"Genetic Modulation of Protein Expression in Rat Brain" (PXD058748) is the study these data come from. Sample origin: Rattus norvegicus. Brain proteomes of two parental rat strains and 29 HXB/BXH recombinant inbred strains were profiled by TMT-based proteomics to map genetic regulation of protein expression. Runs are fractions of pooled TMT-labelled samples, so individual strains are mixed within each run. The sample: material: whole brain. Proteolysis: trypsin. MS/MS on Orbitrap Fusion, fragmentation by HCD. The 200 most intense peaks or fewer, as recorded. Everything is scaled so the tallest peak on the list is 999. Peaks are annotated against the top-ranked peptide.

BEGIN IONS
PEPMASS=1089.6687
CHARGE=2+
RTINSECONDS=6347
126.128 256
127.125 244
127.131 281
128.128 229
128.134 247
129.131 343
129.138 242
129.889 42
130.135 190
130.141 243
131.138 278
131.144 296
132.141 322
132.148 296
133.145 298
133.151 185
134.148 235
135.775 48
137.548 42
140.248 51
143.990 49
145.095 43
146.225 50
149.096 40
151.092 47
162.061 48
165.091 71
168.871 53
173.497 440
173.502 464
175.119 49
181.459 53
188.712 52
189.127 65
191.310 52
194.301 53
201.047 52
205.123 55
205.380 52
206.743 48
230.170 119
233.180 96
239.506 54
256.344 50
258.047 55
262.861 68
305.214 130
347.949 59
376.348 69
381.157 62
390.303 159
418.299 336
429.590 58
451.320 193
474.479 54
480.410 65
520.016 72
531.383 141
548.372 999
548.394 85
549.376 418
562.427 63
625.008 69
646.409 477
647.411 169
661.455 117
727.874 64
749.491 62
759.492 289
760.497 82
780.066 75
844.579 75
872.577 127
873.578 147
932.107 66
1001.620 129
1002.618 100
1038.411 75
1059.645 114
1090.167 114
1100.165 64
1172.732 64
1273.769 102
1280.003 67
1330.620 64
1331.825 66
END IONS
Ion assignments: 451.320 [y1]; 548.372 [y2]; 661.455 [y3]; 418.299 [b1]; 531.383 [b2]; 646.409 [b3]; 759.492 [b4]; 872.577 [b5]; 1001.620 [b6]; 390.303 [a1]; 844.579 [a5]; 305.214 [whole tag]; 126.128 [reporter]; 127.125 [reporter]; 127.131 [reporter]; 128.128 [reporter]; 128.134 [reporter]; 129.131 [reporter]; 129.138 [reporter]; 130.135 [reporter]; 130.141 [reporter]; 131.138 [reporter]; 131.144 [reporter]; 132.141 [reporter]; 132.148 [reporter]; 133.145 [reporter]; 133.151 [reporter]; 134.148 [reporter]; 549.376 [y2 isotope]; 647.411 [b3 isotope]; 760.497 [b4 isotope]; 1002.618 [b6 isotope]
Top candidate: (+304.21)-LLDLLEGLTGTSLPK(+304.21) - almost certain, 99%
Modified residues: a TMTpro tag on the N-terminus and a TMTpro tag on K15 | Elemental formula: C87[13C]14H174N18[15N]4O29 | Calculated monoisotopic mass: 2177.3168 Da | Mass error: +2.8 ppm | Intensity explained: 66% | Bond coverage: 9 of 14 | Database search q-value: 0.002 | From protein: Utrophin (Utrn, G3V7L1) | Location: 66-80 | Species: Rattus norvegicus | Measured neutral mass: 2177.323 Da